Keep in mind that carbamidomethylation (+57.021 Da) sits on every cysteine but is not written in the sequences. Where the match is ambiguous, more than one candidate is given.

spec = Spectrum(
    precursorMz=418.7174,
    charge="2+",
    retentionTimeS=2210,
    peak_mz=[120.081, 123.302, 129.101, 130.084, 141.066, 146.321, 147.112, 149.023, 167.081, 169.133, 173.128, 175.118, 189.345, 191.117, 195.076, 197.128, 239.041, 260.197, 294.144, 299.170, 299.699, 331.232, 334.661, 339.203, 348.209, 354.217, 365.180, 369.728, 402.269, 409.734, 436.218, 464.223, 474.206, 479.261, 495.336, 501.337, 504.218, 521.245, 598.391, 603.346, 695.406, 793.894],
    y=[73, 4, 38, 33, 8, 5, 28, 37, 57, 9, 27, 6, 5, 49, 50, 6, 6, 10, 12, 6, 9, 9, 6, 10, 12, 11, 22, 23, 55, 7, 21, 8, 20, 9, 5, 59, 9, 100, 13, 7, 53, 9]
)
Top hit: AS[Phospho]PVAALK
Estimated probability: 0.99
Lower-ranked matches: none
Chemical formula: C34H62N9O13P | Calculated monoisotopic mass: 835.4205 Da | Matched intensity: 29% | Taxon: Homo sapiens
Identified fragments: 147.112 = y1; 260.197 = y2; 331.232 = y3; 402.269 = y4; 501.337 = y5; 598.391 = y6; 299.699 = y6(2+); 239.041 = b2; 129.101 = y1-H2O; 141.066 = b2-H3PO4; 479.261 = b6-H3PO4; 369.728 = p-H3PO4(2+); 339.203 = int. PVAA

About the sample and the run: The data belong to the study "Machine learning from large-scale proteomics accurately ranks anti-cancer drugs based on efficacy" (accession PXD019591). The specimen is from Homo sapiens. Sample details: material: cancer cell line. Proteolysis: trypsin. The instrument was Q Exactive Plus.